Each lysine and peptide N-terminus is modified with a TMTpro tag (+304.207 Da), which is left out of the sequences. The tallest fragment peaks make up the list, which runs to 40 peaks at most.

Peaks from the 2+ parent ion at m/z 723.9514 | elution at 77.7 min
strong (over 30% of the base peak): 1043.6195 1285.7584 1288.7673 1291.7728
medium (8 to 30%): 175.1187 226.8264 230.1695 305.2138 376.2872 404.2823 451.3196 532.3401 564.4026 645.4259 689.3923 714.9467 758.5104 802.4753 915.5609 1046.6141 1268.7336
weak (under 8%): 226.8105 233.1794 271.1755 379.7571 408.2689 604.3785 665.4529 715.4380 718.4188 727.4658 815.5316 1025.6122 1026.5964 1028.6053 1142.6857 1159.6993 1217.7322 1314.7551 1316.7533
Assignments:
y1 175.1187
y2-NH3 271.1755
whole tag 305.2138
a1 376.2872
b1 404.2823
b2 532.3401
b3 645.4259
y7 689.3923
prec-H2O++ 714.9467
prec-NH3++ 715.4380
b4 758.5104
y8 802.4753
b5 815.5316
y9 915.5609
y10-H2O 1025.6122
y10-NH3 1026.5964
b8-H2O 1028.6053
y10 1043.6195
b8 1046.6141
b9 1159.6993
Matches:
1) VQLLGSGSILR, 99%
Modified residues: only the fixed ones
Calculated monoisotopic mass: 1445.8891 Da
Share of listed intensity explained: 39%
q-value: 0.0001
Neutral mass: 1445.888 Da

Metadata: Peptides were generated by digestion with trypsin. Data were collected on Orbitrap Fusion Lumos.